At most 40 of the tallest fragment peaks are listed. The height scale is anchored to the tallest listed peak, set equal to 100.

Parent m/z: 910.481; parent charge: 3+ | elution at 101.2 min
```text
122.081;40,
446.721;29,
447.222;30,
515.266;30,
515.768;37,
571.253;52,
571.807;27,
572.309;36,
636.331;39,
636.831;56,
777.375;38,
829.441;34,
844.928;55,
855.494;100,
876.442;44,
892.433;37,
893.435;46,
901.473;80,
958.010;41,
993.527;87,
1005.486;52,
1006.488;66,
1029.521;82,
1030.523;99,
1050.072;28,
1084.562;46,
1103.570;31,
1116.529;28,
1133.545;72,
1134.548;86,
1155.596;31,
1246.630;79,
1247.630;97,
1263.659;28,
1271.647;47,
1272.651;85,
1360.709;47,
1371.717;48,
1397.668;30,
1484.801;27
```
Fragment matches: 1030.523 -> b9 M+1, 1247.630 -> y10 M+1, 1134.548 -> y9 M+1, 1029.521 -> b9, 1246.630 -> y10, 1133.545 -> y9, 636.831 -> b11^2+ M+1, 1005.486 -> y8, 1271.647 -> b11, 876.442 -> y7, 636.331 -> b11^2+, 777.375 -> y6, 515.768 -> b9^2+ M+1, 572.309 -> b10^2+ M+1, 829.441 -> b7, 515.266 -> b9^2+, 571.807 -> b10^2+
Leading candidate: RLESLTEAELEVLLQEVEEEKSR
Posterior probability: 90%
Alternatives: -
Mods: none
Elemental formula: C116H197N31O44
Calculated monoisotopic mass: 2728.4131 Da
Explained intensity: 47%
Bond coverage: 9 of 22
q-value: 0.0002
From protein: Uncharacterized protein (KIW84_070030, A0A9D4ZRL5)
Position in protein: 170-192
Taxon: Pisum sativum
Precursor neutral mass: 2728.421 Da

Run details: The sample originates from Lathyrus oleraceus. Pea chloroplasts were lysed, and membranes were separated on discontinuous then continuous sucrose gradients. Fractions were TCA-precipitated, gel-loaded and digested in-gel with trypsin. Peptides were run by nano-LC-MS/MS on a CSH C18 column with an Orbitrap Eclipse and searched with Mascot. Conditions of this sample: material: chloroplast membrane fraction; extract: sucrose gradient membrane fraction, in-gel tryptic digest. The protease here was trypsin. Which instrument? Orbitrap Eclipse.